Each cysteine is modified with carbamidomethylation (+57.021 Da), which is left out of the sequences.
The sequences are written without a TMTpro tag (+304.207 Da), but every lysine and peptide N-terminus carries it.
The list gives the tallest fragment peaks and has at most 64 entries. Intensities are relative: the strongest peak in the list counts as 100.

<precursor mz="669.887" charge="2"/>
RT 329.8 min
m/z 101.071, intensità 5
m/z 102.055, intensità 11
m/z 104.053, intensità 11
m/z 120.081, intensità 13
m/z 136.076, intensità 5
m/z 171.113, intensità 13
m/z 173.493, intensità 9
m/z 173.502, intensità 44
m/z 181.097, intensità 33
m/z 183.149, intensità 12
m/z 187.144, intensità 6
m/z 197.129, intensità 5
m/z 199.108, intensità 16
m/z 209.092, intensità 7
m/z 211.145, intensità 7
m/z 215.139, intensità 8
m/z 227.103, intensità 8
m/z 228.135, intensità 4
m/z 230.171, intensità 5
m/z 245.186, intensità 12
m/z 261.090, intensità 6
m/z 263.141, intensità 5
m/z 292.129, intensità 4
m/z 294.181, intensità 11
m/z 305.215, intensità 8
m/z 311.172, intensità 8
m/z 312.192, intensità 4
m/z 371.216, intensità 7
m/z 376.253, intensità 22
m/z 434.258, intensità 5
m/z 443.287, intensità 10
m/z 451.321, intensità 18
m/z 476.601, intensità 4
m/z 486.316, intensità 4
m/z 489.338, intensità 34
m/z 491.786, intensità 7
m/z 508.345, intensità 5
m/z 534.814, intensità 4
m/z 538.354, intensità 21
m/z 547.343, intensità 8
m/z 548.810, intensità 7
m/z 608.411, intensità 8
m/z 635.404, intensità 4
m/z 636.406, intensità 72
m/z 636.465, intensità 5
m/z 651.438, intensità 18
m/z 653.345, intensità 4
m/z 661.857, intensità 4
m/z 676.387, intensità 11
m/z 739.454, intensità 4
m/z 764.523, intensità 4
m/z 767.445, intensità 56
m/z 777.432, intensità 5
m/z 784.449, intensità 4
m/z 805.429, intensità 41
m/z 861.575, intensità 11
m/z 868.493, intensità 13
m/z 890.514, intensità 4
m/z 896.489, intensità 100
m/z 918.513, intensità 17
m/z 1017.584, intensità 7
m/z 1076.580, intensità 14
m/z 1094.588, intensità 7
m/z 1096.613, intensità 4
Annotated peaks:
- 245.186: y_2 +LL
- 443.287: y_4 +PT
- 376.253: b_1 +A
- 489.338: b_2 +L
- 636.406: b_3 +F
- 767.445: b_4 +M
- 896.489: b_5 +E
- 1094.588: b_7 +PT
- 1076.580: b_7-H2O
- 608.411: a_3
- 739.454: a_4
- 868.493: a_5
- 171.113: PT-CO internal
- 181.097: PT-H2O internal
- 187.144: TL-CO internal
- 197.129: TL-H2O internal
- 199.108: PT internal
- 209.092: EP-H2O internal
- 215.139: TL internal
- 227.103: EP internal
- 261.090: ME internal
- 294.181: PTL-H2O internal
- 312.192: PTL internal
- 102.055: E immonium
- 104.053: M immonium
- 120.081: F immonium
- 305.215: intact tag
Peptide call: ALFMEPTLL (98%)
Chemical formula: C57[13C]7H104N10[15N]2O16S; Monoisotopic mass: 1337.7590 Da; Bonds covered: 6 of 8; Source protein: ATP-binding cassette sub-family F member 1 (Abcf1, Q6P542); Peptide ends: one end was not made by the enzyme; Residues whose order the peaks leave open: P6-T7

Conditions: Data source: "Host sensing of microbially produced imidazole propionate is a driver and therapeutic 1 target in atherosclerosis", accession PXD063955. Species: Mus musculus. The peptides result from digestion with trypsin. The mass spectrometer used was Orbitrap Fusion, with HCD as the fragmentation method.